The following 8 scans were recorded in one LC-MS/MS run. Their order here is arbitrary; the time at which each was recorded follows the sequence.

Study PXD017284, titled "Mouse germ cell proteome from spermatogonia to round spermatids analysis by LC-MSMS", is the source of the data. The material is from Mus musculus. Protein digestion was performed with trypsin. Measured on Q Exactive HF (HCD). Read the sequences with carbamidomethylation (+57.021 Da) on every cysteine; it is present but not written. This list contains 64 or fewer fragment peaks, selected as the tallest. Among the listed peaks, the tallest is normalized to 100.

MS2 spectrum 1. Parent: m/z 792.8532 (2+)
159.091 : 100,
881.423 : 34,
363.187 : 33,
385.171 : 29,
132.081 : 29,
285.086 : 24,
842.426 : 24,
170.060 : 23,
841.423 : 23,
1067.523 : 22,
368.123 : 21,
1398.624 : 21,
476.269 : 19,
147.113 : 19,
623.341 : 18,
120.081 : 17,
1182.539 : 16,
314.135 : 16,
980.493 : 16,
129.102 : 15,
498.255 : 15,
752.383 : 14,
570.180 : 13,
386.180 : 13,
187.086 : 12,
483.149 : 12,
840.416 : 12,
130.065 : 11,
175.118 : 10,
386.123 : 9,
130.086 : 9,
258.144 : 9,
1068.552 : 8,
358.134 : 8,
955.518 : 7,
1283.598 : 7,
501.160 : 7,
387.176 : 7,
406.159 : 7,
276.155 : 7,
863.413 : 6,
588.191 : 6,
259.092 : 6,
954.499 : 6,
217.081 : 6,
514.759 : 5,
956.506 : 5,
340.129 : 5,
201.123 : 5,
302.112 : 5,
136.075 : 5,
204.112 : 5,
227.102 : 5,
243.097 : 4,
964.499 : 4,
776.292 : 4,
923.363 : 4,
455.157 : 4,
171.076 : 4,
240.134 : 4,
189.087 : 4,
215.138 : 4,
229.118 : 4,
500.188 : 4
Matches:
  WN[Deamidated]TDSVEEFLSEK (99%)
Peak assignments:
159.091 : 100 W immonium,
881.423 : 34 y7,
363.187 : 33 y3,
385.171 : 29 ?,
132.081 : 29 ?,
285.086 : 24 b2-NH3,
842.426 : 24 ?,
170.060 : 23 ?,
841.423 : 23 ?,
1067.523 : 22 y9,
368.123 : 21 ?,
1398.624 : 21 y12,
476.269 : 19 y4,
147.113 : 19 y1,
623.341 : 18 y5,
120.081 : 17 F immonium,
1182.539 : 16 ?,
314.135 : 16 ?,
980.493 : 16 y8,
129.102 : 15 y1-H2O,
498.255 : 15 ?,
752.383 : 14 y6,
570.180 : 13 ?,
386.180 : 13 ?,
187.086 : 12 ?,
483.149 : 12 ?,
840.416 : 12 ?,
130.065 : 11 ?,
175.118 : 10 ?,
386.123 : 9 ?,
130.086 : 9 y1-NH3,
258.144 : 9 y2-H2O,
1068.552 : 8 ?,
358.134 : 8 ?,
955.518 : 7 ?,
1283.598 : 7 y11,
501.160 : 7 b4-NH3,
387.176 : 7 ?,
406.159 : 7 internal EEF,
276.155 : 7 y2,
863.413 : 6 y7-H2O,
588.191 : 6 b5-NH3,
259.092 : 6 internal EE,
954.499 : 6 ?,
217.081 : 6 internal N[Deamidated]T,
514.759 : 5 ?,
956.506 : 5 ?,
340.129 : 5 ?,
201.123 : 5 internal LS,
302.112 : 5 b2,
136.075 : 5 ?,
204.112 : 5 ?,
227.102 : 5 ?,
243.097 : 4 ?,
964.499 : 4 ?,
776.292 : 4 ?,
923.363 : 4 ?,
455.157 : 4 ?,
171.076 : 4 ?,
240.134 : 4 ?,
189.087 : 4 internal N[Deamidated]T-CO,
215.138 : 4 ?,
229.118 : 4 internal VE,
500.188 : 4 ?
Eluted at 78.7 min

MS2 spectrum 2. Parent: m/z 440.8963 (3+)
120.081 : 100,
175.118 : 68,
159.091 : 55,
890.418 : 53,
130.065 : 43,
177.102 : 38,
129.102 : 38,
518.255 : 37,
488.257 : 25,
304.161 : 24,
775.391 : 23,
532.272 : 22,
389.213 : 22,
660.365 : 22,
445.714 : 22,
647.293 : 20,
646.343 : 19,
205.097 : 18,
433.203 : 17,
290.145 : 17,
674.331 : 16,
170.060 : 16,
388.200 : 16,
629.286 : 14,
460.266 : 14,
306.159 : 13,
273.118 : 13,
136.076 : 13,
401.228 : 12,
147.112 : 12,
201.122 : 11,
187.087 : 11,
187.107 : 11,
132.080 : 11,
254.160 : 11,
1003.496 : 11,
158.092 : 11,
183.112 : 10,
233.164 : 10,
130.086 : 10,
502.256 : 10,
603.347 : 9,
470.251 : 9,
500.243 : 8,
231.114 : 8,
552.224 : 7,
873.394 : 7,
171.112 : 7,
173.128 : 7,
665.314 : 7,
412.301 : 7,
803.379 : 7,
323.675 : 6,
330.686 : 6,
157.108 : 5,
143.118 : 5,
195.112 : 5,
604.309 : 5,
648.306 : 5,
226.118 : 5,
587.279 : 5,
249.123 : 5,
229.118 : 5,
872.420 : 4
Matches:
  IGFLN[Deamidated]DKVEER (99%)
Peak assignments:
120.081 : 100 F immonium,
175.118 : 68 y1,
159.091 : 55 ?,
890.418 : 53 y7,
130.065 : 43 ?,
177.102 : 38 ?,
129.102 : 38 ?,
518.255 : 37 ?,
488.257 : 25 ?,
304.161 : 24 y2,
775.391 : 23 y6,
532.272 : 22 y4,
389.213 : 22 ?,
660.365 : 22 y5,
445.714 : 22 y7++,
647.293 : 20 ?,
646.343 : 19 ?,
205.097 : 18 ?,
433.203 : 17 y3,
290.145 : 17 ?,
674.331 : 16 ?,
170.060 : 16 ?,
388.200 : 16 y6++,
629.286 : 14 ?,
460.266 : 14 ?,
306.159 : 13 ?,
273.118 : 13 ?,
136.076 : 13 ?,
401.228 : 12 ?,
147.112 : 12 ?,
201.122 : 11 ?,
187.087 : 11 ?,
187.107 : 11 ?,
132.080 : 11 ?,
254.160 : 11 ?,
1003.496 : 11 y8,
158.092 : 11 y1-NH3,
183.112 : 10 ?,
233.164 : 10 ?,
130.086 : 10 ?,
502.256 : 10 y8++,
603.347 : 9 ?,
470.251 : 9 ?,
500.243 : 8 ?,
231.114 : 8 ?,
552.224 : 7 ?,
873.394 : 7 y7-NH3,
171.112 : 7 b2,
173.128 : 7 ?,
665.314 : 7 ?,
412.301 : 7 ?,
803.379 : 7 ?,
323.675 : 6 ?,
330.686 : 6 y5++,
157.108 : 5 y1-H2O,
143.118 : 5 a2,
195.112 : 5 ?,
604.309 : 5 ?,
648.306 : 5 ?,
226.118 : 5 ?,
587.279 : 5 ?,
249.123 : 5 ?,
229.118 : 5 ?,
872.420 : 4 ?
Eluted at 45.4 min

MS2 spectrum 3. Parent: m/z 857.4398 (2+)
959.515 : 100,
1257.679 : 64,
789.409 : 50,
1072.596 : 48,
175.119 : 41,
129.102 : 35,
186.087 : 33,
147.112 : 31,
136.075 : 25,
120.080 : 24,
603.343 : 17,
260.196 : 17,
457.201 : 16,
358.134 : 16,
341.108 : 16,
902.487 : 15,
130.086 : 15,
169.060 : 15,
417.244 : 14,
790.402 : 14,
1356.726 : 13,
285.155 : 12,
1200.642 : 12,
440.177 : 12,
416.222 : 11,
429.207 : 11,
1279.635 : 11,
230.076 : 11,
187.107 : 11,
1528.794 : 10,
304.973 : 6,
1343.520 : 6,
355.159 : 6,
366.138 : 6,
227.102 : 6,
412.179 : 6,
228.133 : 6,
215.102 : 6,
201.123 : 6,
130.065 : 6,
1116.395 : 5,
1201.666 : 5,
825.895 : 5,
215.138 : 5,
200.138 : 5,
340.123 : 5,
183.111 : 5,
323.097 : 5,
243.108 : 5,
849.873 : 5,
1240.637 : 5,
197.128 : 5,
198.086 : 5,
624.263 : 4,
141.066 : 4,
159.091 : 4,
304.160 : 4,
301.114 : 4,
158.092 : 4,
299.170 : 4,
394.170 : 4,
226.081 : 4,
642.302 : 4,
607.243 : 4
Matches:
  GQGDVGQLGLGESVLER (99%)
Peak assignments:
959.515 : 100 y9,
1257.679 : 64 y12,
789.409 : 50 y7,
1072.596 : 48 y10,
175.119 : 41 y1,
129.102 : 35 ?,
186.087 : 33 b2,
147.112 : 31 ?,
136.075 : 25 ?,
120.080 : 24 ?,
603.343 : 17 y5,
260.196 : 17 ?,
457.201 : 16 b5,
358.134 : 16 b4,
341.108 : 16 b4-NH3,
902.487 : 15 y8,
130.086 : 15 ?,
169.060 : 15 b2-NH3,
417.244 : 14 y3,
790.402 : 14 ?,
1356.726 : 13 ?,
285.155 : 12 internal VGQ,
1200.642 : 12 y11,
440.177 : 12 b5-NH3,
416.222 : 11 ?,
429.207 : 11 a5,
1279.635 : 11 b14-H2O,
230.076 : 11 ?,
187.107 : 11 internal SV,
1528.794 : 10 y15,
304.973 : 6 ?,
1343.520 : 6 ?,
355.159 : 6 ?,
366.138 : 6 ?,
227.102 : 6 ?,
412.179 : 6 ?,
228.133 : 6 internal GLG,
215.102 : 6 internal DV,
201.123 : 6 ?,
130.065 : 6 ?,
1116.395 : 5 ?,
1201.666 : 5 ?,
825.895 : 5 ?,
215.138 : 5 ?,
200.138 : 5 ?,
340.123 : 5 b4-H2O,
183.111 : 5 ?,
323.097 : 5 ?,
243.108 : 5 b3,
849.873 : 5 ?,
1240.637 : 5 y12-NH3,
197.128 : 5 ?,
198.086 : 5 ?,
624.263 : 4 ?,
141.066 : 4 ?,
159.091 : 4 ?,
304.160 : 4 y2,
301.114 : 4 internal QGD,
158.092 : 4 a2,
299.170 : 4 internal GQL,
394.170 : 4 ?,
226.081 : 4 b3-NH3,
642.302 : 4 ?,
607.243 : 4 ?
Eluted at 63.1 min

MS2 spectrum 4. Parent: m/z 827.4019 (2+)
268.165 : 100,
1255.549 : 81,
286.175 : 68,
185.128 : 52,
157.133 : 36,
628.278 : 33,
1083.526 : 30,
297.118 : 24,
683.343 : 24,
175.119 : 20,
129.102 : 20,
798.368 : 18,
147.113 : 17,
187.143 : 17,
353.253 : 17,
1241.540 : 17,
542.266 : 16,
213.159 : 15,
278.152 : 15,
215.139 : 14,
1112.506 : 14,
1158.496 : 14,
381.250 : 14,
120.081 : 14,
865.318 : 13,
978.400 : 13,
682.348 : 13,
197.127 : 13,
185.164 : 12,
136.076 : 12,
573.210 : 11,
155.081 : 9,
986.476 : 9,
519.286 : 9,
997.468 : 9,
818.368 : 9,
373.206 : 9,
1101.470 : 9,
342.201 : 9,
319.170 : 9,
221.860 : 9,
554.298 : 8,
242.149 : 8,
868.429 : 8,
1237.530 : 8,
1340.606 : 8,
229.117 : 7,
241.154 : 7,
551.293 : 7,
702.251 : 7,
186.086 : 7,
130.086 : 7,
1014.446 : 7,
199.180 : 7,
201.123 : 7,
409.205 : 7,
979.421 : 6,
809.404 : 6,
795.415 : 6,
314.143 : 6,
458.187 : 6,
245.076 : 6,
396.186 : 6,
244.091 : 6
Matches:
  ALTLPGSSEN[Deamidated]EYIMK (99%)
Peak assignments:
268.165 : 100 b3-H2O,
1255.549 : 81 y11,
286.175 : 68 b3,
185.128 : 52 b2,
157.133 : 36 a2,
628.278 : 33 y11++,
1083.526 : 30 ?,
297.118 : 24 ?,
683.343 : 24 y5,
175.119 : 20 ?,
129.102 : 20 y1-H2O,
798.368 : 18 y6,
147.113 : 17 y1,
187.143 : 17 internal LT-CO,
353.253 : 17 ?,
1241.540 : 17 ?,
542.266 : 16 ?,
213.159 : 15 ?,
278.152 : 15 y2,
215.139 : 14 internal LT,
1112.506 : 14 ?,
1158.496 : 14 y10,
381.250 : 14 b4-H2O,
120.081 : 14 ?,
865.318 : 13 ?,
978.400 : 13 ?,
682.348 : 13 ?,
197.127 : 13 internal LT-H2O,
185.164 : 12 ?,
136.076 : 12 Y immonium,
573.210 : 11 internal PGSSEN[Deamidated],
155.081 : 9 internal PG,
986.476 : 9 ?,
519.286 : 9 ?,
997.468 : 9 ?,
818.368 : 9 ?,
373.206 : 9 ?,
1101.470 : 9 y9,
342.201 : 9 ?,
319.170 : 9 ?,
221.860 : 9 ?,
554.298 : 8 y4,
242.149 : 8 ?,
868.429 : 8 ?,
1237.530 : 8 y11-H2O,
1340.606 : 8 ?,
229.117 : 7 ?,
241.154 : 7 ?,
551.293 : 7 ?,
702.251 : 7 ?,
186.086 : 7 ?,
130.086 : 7 y1-NH3,
1014.446 : 7 y8,
199.180 : 7 ?,
201.123 : 7 ?,
409.205 : 7 ?,
979.421 : 6 ?,
809.404 : 6 ?,
795.415 : 6 ?,
314.143 : 6 ?,
458.187 : 6 internal PGSSE,
245.076 : 6 internal EN[Deamidated],
396.186 : 6 ?,
244.091 : 6 ?
Eluted at 61.4 min

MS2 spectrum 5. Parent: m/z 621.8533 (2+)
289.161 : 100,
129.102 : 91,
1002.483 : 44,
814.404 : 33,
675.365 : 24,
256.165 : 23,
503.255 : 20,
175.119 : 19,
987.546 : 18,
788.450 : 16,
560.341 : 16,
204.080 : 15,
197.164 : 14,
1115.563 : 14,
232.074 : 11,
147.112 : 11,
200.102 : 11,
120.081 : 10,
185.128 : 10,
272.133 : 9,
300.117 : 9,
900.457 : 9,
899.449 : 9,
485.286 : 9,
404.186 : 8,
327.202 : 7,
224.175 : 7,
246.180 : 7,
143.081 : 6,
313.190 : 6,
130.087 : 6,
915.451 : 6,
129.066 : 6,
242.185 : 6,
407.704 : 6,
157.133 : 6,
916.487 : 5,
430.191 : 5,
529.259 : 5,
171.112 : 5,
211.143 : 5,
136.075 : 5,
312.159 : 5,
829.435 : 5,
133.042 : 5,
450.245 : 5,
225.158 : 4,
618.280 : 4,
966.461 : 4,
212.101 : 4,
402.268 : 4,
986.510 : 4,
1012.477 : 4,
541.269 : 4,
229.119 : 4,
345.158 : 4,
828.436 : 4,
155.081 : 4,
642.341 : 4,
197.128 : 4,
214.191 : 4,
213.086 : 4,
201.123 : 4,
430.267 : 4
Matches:
  AAIAQLN[Deamidated]GKEVK (99%)
Peak assignments:
289.161 : 100 ?,
129.102 : 91 y1-H2O,
1002.483 : 44 ?,
814.404 : 33 ?,
675.365 : 24 y6,
256.165 : 23 b3,
503.255 : 20 ?,
175.119 : 19 ?,
987.546 : 18 y9,
788.450 : 16 y7,
560.341 : 16 y5,
204.080 : 15 ?,
197.164 : 14 ?,
1115.563 : 14 ?,
232.074 : 11 ?,
147.112 : 11 y1,
200.102 : 11 ?,
120.081 : 10 ?,
185.128 : 10 ?,
272.133 : 9 ?,
300.117 : 9 ?,
900.457 : 9 ?,
899.449 : 9 ?,
485.286 : 9 ?,
404.186 : 8 ?,
327.202 : 7 b4,
224.175 : 7 ?,
246.180 : 7 y2,
143.081 : 6 b2,
313.190 : 6 ?,
130.087 : 6 y1-NH3,
915.451 : 6 ?,
129.066 : 6 ?,
242.185 : 6 ?,
407.704 : 6 ?,
157.133 : 6 ?,
916.487 : 5 ?,
430.191 : 5 ?,
529.259 : 5 ?,
171.112 : 5 ?,
211.143 : 5 ?,
136.075 : 5 ?,
312.159 : 5 ?,
829.435 : 5 ?,
133.042 : 5 ?,
450.245 : 5 y8-NH3++,
225.158 : 4 ?,
618.280 : 4 ?,
966.461 : 4 ?,
212.101 : 4 ?,
402.268 : 4 ?,
986.510 : 4 ?,
1012.477 : 4 ?,
541.269 : 4 ?,
229.119 : 4 ?,
345.158 : 4 ?,
828.436 : 4 ?,
155.081 : 4 ?,
642.341 : 4 ?,
197.128 : 4 ?,
214.191 : 4 ?,
213.086 : 4 ?,
201.123 : 4 ?,
430.267 : 4 ?
Eluted at 26.1 min

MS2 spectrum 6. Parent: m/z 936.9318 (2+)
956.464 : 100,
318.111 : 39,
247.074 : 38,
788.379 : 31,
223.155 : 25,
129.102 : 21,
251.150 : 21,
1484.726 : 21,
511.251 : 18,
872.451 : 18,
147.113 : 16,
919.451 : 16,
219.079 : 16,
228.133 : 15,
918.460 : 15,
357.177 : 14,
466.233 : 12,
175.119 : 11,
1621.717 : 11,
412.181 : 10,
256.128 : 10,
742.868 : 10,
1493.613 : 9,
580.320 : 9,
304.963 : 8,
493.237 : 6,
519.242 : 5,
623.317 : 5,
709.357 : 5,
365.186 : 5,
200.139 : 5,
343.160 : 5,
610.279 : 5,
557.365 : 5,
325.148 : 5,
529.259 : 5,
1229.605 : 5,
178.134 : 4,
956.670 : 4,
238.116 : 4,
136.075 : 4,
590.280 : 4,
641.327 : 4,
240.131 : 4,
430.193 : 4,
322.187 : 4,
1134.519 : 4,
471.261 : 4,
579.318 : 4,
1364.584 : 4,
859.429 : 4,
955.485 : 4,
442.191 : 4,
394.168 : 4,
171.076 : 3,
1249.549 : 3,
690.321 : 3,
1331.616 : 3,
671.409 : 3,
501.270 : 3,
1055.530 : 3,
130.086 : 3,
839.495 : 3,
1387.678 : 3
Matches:
  DMAAPGTSSVPAPTAGN[Deamidated]AEK (90%)
Peak assignments:
956.464 : 100 y10,
318.111 : 39 b3,
247.074 : 38 b2,
788.379 : 31 y8,
223.155 : 25 ?,
129.102 : 21 y1-H2O,
251.150 : 21 ?,
1484.726 : 21 y16,
511.251 : 18 ?,
872.451 : 18 ?,
147.113 : 16 y1,
919.451 : 16 ?,
219.079 : 16 a2,
228.133 : 15 ?,
918.460 : 15 ?,
357.177 : 14 ?,
466.233 : 12 ?,
175.119 : 11 ?,
1621.717 : 11 ?,
412.181 : 10 ?,
256.128 : 10 internal PGT,
742.868 : 10 y16++,
1493.613 : 9 ?,
580.320 : 9 ?,
304.963 : 8 ?,
493.237 : 6 ?,
519.242 : 5 y5,
623.317 : 5 ?,
709.357 : 5 ?,
365.186 : 5 ?,
200.139 : 5 ?,
343.160 : 5 internal PGTS,
610.279 : 5 ?,
557.365 : 5 ?,
325.148 : 5 ?,
529.259 : 5 internal PGTSSV,
1229.605 : 5 y13,
178.134 : 4 ?,
956.670 : 4 ?,
238.116 : 4 ?,
136.075 : 4 ?,
590.280 : 4 y6,
641.327 : 4 ?,
240.131 : 4 ?,
430.193 : 4 internal PGTSS,
322.187 : 4 ?,
1134.519 : 4 ?,
471.261 : 4 ?,
579.318 : 4 ?,
1364.584 : 4 ?,
859.429 : 4 y9,
955.485 : 4 ?,
442.191 : 4 internal PTAGN[Deamidated],
394.168 : 4 ?,
171.076 : 3 ?,
1249.549 : 3 ?,
690.321 : 3 ?,
1331.616 : 3 ?,
671.409 : 3 ?,
501.270 : 3 ?,
1055.530 : 3 y11,
130.086 : 3 y1-NH3,
839.495 : 3 ?,
1387.678 : 3 y15
Eluted at 38.3 min

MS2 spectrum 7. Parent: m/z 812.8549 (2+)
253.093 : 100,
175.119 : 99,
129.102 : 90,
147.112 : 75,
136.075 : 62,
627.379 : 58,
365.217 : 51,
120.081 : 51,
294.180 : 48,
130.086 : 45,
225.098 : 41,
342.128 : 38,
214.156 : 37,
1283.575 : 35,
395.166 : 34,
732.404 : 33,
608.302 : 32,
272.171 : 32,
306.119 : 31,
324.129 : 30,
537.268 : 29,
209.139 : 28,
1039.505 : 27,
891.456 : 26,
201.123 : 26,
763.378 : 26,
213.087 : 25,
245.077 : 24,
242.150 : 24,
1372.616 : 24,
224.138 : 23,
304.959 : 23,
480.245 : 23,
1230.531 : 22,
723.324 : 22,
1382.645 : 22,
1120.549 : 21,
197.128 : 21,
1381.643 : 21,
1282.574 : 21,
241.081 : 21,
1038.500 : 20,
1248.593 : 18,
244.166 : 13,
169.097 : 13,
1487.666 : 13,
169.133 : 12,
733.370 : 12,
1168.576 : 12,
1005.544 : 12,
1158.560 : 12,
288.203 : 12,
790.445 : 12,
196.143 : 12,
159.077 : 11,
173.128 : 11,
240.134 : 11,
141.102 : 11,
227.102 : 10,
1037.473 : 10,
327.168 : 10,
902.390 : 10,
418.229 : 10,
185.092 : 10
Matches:
  HDAATCFVDAGN[Deamidated]AFK (99%)
Peak assignments:
253.093 : 100 b2,
175.119 : 99 ?,
129.102 : 90 y1-H2O,
147.112 : 75 y1,
136.075 : 62 ?,
627.379 : 58 ?,
365.217 : 51 y3,
120.081 : 51 F immonium,
294.180 : 48 y2,
130.086 : 45 y1-NH3,
225.098 : 41 a2,
342.128 : 38 ?,
214.156 : 37 ?,
1283.575 : 35 y12-H2O,
395.166 : 34 b4,
732.404 : 33 ?,
608.302 : 32 y6,
272.171 : 32 ?,
306.119 : 31 b3-H2O,
324.129 : 30 b3,
537.268 : 29 y5,
209.139 : 28 ?,
1039.505 : 27 ?,
891.456 : 26 ?,
201.123 : 26 ?,
763.378 : 26 ?,
213.087 : 25 ?,
245.077 : 24 ?,
242.150 : 24 ?,
1372.616 : 24 y13,
224.138 : 23 ?,
304.959 : 23 ?,
480.245 : 23 y4,
1230.531 : 22 y11,
723.324 : 22 y7,
1382.645 : 22 ?,
1120.549 : 21 ?,
197.128 : 21 ?,
1381.643 : 21 ?,
1282.574 : 21 ?,
241.081 : 21 ?,
1038.500 : 20 ?,
1248.593 : 18 ?,
244.166 : 13 ?,
169.097 : 13 ?,
1487.666 : 13 ?,
169.133 : 12 ?,
733.370 : 12 ?,
1168.576 : 12 ?,
1005.544 : 12 ?,
1158.560 : 12 ?,
288.203 : 12 ?,
790.445 : 12 ?,
196.143 : 12 ?,
159.077 : 11 ?,
173.128 : 11 ?,
240.134 : 11 ?,
141.102 : 11 ?,
227.102 : 10 ?,
1037.473 : 10 ?,
327.168 : 10 ?,
902.390 : 10 b8,
418.229 : 10 ?,
185.092 : 10 ?
Eluted at 49.0 min

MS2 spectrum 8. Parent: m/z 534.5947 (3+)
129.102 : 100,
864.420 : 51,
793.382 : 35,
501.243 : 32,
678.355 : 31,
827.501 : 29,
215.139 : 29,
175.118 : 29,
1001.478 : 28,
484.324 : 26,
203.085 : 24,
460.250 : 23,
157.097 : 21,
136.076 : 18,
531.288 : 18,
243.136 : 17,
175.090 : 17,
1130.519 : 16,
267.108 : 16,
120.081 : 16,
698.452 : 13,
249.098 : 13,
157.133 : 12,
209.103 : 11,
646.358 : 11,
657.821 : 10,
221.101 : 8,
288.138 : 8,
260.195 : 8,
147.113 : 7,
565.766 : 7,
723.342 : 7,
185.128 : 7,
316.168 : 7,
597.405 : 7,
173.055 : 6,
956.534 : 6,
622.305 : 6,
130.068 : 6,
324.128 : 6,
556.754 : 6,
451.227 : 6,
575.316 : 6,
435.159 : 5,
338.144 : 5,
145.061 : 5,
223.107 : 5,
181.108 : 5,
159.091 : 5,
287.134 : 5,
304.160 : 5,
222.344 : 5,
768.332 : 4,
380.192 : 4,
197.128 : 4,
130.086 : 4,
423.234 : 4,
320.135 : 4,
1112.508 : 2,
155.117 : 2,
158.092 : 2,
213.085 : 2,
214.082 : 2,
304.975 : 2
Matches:
  GVMAIEHADFAGVER (99%)
Peak assignments:
129.102 : 100 a2,
864.420 : 51 y8,
793.382 : 35 y7,
501.243 : 32 y9++,
678.355 : 31 y6,
827.501 : 29 ?,
215.139 : 29 internal IE-CO,
175.118 : 29 y1,
1001.478 : 28 y9,
484.324 : 26 ?,
203.085 : 24 internal MA,
460.250 : 23 y4,
157.097 : 21 b2,
136.076 : 18 ?,
531.288 : 18 y5,
243.136 : 17 internal IE,
175.090 : 17 internal MA-CO,
1130.519 : 16 y10,
267.108 : 16 internal EH,
120.081 : 16 F immonium,
698.452 : 13 ?,
249.098 : 13 internal EH-H2O,
157.133 : 12 internal AI-CO,
209.103 : 11 internal HA,
646.358 : 11 ?,
657.821 : 10 y12++,
221.101 : 8 ?,
288.138 : 8 b3,
260.195 : 8 ?,
147.113 : 7 ?,
565.766 : 7 y10++,
723.342 : 7 y13++,
185.128 : 7 internal AI,
316.168 : 7 internal MAI,
597.405 : 7 ?,
173.055 : 6 ?,
956.534 : 6 ?,
622.305 : 6 y11++,
130.068 : 6 ?,
324.128 : 6 internal HAD,
556.754 : 6 y10-H2O++,
451.227 : 6 internal AIEH,
575.316 : 6 ?,
435.159 : 5 ?,
338.144 : 5 internal EHA,
145.061 : 5 ?,
223.107 : 5 ?,
181.108 : 5 internal HA-CO,
159.091 : 5 ?,
287.134 : 5 y2-NH3,
304.160 : 5 y2,
222.344 : 5 ?,
768.332 : 4 ?,
380.192 : 4 internal IEH,
197.128 : 4 ?,
130.086 : 4 ?,
423.234 : 4 ?,
320.135 : 4 internal EHA-H2O,
1112.508 : 2 y10-H2O,
155.117 : 2 ?,
158.092 : 2 y1-NH3,
213.085 : 2 ?,
214.082 : 2 ?,
304.975 : 2 ?
Eluted at 52.8 min